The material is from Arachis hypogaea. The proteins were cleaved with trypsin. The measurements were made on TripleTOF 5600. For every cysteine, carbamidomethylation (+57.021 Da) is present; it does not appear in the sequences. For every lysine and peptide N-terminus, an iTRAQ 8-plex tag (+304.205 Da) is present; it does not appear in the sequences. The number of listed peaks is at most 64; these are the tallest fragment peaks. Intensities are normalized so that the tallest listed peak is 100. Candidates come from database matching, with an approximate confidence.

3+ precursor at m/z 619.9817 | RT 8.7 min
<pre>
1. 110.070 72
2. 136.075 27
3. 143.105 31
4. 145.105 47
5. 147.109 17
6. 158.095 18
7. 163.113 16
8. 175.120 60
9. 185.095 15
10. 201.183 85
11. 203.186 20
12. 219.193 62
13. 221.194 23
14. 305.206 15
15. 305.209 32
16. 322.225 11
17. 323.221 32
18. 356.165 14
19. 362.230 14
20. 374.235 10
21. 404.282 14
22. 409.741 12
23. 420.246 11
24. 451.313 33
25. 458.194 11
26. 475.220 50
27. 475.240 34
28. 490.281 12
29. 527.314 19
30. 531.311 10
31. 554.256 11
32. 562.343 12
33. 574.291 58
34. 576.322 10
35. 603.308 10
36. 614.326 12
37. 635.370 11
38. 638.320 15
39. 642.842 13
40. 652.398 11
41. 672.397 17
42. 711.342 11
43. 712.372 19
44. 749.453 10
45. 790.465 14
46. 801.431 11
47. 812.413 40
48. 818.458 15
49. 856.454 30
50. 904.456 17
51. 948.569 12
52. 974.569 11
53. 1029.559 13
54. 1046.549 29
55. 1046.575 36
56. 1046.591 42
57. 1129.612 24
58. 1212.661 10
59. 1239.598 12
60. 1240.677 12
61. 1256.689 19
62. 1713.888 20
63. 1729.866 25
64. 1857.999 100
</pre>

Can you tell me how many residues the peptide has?
Its length is 13 residues.

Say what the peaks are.
110.070 (imm. H), 158.095 (y1-NH3), 175.120 (y1), 305.209 (intact tag), 404.282 (b1), 409.741 (b4 2+), 458.194 (y4-NH3), 475.220 (y4), 574.291 (y5), 614.326 (parent-NH3 3+), 642.842 (b8 2+), 672.397 (b3-NH3), 711.342 (y6), 712.372 (b10-NH3 2+), 790.465 (a4), 801.431 (b4-NH3), 812.413 (y7), 818.458 (b4), 1029.559 (b6-NH3), 1046.575 (b6), 1129.612 (b7-H2O)

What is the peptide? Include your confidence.
#1 VREELDTHVGQDR (0.99)